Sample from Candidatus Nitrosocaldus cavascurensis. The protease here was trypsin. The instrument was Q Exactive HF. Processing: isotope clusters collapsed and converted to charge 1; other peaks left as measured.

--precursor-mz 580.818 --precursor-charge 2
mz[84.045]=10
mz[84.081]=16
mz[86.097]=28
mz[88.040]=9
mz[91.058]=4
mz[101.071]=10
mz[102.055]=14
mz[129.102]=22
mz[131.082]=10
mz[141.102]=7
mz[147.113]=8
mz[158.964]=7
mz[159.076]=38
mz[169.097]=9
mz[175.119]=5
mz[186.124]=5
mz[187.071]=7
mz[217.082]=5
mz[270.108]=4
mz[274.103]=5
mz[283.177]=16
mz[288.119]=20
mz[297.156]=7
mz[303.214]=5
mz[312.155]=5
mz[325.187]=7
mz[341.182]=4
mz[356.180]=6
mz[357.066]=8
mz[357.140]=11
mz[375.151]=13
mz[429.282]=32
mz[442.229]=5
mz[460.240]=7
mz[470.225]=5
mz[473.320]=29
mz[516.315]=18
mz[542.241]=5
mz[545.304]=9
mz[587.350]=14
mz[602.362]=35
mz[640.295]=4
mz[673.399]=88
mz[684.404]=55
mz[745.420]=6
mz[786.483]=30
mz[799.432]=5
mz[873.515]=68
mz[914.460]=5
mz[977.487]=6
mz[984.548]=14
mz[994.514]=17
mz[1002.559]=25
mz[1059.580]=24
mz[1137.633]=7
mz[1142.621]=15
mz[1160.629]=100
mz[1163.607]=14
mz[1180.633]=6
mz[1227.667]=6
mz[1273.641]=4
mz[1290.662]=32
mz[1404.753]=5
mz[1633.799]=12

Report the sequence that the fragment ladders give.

For the precursor at m/z 580.818 in charge state 2+, the neutral mass is 1159.621 Da.

The y series is read from the C-terminus and starts from water plus a proton (19.018):
y1 147.113: +128.095 = K
y2 303.214: +156.101 = R
y4 473.320: +170.106 = a gap, perhaps A + V, or G + L/I
y5 602.362: +129.042 = E
y6 673.399: +71.037 = A
y7 786.483: +113.084 = L/I
y8 873.515: +87.032 = S
y9 1002.559: +129.044 = E
y10 1059.580: +57.021 = G
Taking the last y ion from MH+ leaves 101.05 = T

Starting from a proton (1.007), the b series reads from the N-terminus:
b2 159.076: +158.069 = a gap, perhaps A + S, or G + T
b3 288.119: +129.043 = E
b4 375.151: +87.032 = S

Partial sequence: TGESLAE[170.106]RK. Any L could be I.

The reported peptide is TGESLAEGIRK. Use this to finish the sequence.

170.106 Da is GI, whose residues add up to 170.106.
The peptide's calculated mass is 1159.620 Da.

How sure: 99%
Peaks accounted for: 147.113 y1 | 303.214 y2 | 473.320 y4 | 602.362 y5 | 673.399 y6 | 786.483 y7 | 873.515 y8 | 1002.559 y9 | 1059.580 y10 | 159.076 b2 | 288.119 b3 | 375.151 b4 | 129.102 y1-H2O | 984.548 y9-H2O | 270.108 b3-H2O | 357.140 b4-H2O | 470.225 b5-H2O | 131.082 a2 | 1160.629 precursor | 187.071 GE internal | 217.082 ES internal | 274.103 GES internal | 84.045 imm E-H2O | 84.081 imm K-NH3 | 86.097 imm L/I | 102.055 imm E